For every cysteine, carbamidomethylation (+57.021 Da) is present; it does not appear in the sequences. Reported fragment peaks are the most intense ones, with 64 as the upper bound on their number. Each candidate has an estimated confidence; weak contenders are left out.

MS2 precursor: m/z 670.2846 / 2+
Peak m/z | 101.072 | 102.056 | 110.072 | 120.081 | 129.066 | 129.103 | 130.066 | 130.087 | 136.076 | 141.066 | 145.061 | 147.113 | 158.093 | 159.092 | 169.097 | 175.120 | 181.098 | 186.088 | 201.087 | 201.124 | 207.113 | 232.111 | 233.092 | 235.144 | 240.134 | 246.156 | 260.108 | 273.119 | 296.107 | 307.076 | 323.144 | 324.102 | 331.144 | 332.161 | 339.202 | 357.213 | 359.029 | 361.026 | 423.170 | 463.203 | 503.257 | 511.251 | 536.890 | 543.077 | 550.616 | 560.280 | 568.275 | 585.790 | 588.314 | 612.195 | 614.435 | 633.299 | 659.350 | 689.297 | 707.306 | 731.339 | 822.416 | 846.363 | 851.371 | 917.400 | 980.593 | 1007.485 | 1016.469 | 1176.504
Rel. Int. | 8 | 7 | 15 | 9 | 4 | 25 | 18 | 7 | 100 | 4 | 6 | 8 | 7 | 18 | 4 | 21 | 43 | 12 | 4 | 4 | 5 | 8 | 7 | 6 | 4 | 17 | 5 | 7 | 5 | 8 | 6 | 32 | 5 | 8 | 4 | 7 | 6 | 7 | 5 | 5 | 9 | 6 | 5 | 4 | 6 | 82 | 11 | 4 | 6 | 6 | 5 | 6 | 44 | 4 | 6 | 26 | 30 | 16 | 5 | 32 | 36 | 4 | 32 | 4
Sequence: YCVADYGSNYK
Match probability: 0.99
Mods: only the fixed ones; Formula: C59H82N14O20S; Theoretical neutral mass: 1338.5551 Da; Explained intensity: 36%; Bonds covered: 8 of 10; Protein match: Small GTP-binding protein Rab28, putative (Tb06.5F5.770, Q583N0); Location: 34-44; Residues whose order the peaks leave open: S8-Y10
Matched peaks: 136.076 is imm(Y), 1016.469 is y_9, 917.400 is y_8, 324.102 is b_2, 731.339 is y_6, 129.103 is y_1-H2O, 846.363 is y_7, 568.275 is y_5, 147.113 is y_1, 130.087 is y_1-NH3, 511.251 is y_4, 423.170 is b_3, 296.107 is a_2, 331.144 is internal CVA, 1176.504 is y_10

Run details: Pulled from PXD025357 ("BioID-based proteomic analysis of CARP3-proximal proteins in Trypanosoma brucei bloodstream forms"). Origin (species): Trypanosoma brucei. Sample conditions: material: cells; time: bloodstream form. The peptides result from digestion with trypsin. The mass spectrometer used for acquisition was Q Exactive. Note that fragments of known charge are reported as if singly charged.